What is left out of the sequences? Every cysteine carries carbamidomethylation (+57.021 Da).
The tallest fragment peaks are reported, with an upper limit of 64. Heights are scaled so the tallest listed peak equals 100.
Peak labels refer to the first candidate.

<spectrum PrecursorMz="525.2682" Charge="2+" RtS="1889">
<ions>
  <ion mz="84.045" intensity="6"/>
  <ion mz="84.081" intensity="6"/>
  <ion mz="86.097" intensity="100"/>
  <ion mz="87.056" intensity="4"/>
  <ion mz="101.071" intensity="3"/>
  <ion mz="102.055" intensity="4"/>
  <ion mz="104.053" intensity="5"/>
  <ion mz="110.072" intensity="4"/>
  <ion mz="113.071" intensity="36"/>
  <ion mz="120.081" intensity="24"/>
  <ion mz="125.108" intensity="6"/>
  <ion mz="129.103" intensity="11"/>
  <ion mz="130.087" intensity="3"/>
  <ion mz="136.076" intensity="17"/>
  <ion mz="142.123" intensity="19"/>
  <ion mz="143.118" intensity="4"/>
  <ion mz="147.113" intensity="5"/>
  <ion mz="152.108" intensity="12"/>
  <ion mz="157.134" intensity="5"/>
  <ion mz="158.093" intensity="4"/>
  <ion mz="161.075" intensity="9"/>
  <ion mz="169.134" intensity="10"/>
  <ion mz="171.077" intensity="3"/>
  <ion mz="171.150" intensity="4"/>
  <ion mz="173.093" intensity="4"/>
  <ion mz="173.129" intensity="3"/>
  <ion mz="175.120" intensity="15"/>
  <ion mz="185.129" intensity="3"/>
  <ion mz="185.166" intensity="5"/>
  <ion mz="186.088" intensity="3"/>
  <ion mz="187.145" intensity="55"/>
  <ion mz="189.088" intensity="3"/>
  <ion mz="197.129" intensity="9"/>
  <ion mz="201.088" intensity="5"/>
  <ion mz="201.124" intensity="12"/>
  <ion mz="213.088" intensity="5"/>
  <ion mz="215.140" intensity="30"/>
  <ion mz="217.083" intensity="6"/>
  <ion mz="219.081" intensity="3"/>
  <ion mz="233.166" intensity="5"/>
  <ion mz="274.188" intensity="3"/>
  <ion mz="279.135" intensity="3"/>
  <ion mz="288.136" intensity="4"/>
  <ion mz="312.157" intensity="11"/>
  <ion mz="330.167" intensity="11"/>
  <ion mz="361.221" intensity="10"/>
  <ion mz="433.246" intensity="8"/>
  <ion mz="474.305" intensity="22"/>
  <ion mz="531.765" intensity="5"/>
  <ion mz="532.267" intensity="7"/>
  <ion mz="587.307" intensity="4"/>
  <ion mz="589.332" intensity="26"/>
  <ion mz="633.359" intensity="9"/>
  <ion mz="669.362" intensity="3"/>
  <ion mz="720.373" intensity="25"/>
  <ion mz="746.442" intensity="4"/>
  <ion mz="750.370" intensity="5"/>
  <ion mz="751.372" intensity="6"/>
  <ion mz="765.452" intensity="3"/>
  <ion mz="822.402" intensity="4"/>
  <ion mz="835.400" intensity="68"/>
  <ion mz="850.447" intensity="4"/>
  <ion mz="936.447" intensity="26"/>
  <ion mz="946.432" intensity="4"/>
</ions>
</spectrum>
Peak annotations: 175.12 y1, 274.19 y2, 361.22 y3, 474.31 y4, 589.33 y5, 720.37 y6, 835.40 y7, 936.45 y8, 215.14 b2, 330.17 b3, 158.09 y1-NH3, 197.13 b2-H2O, 312.16 b3-H2O, 187.15 a2, 173.13 internal-LS-CO, 189.09 internal-TD-CO, 201.12 internal-LS, 217.08 internal-TD, 86.10 imm(L/I), 104.05 imm(M)
Best candidate: LTDMDLSVR (confident)
Monoisotopic mass: 1048.5223 Da
Explained intensity: 60%
Bonds covered: 8 of 8
Order not fixed by the main ion series: none

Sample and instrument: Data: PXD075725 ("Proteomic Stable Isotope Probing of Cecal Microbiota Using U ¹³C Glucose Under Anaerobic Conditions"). Conditions of this sample: organism: mouse cecal microbiota; treatment: 100% U-13C glucose labelling; medium: deoxygenated M9 medium with 0.3 g/L sodium thioglycolate; setting: anaerobic incubation. The protein sample was treated with trypsin for digestion. Instrument: Orbitrap Fusion Lumos, HCD.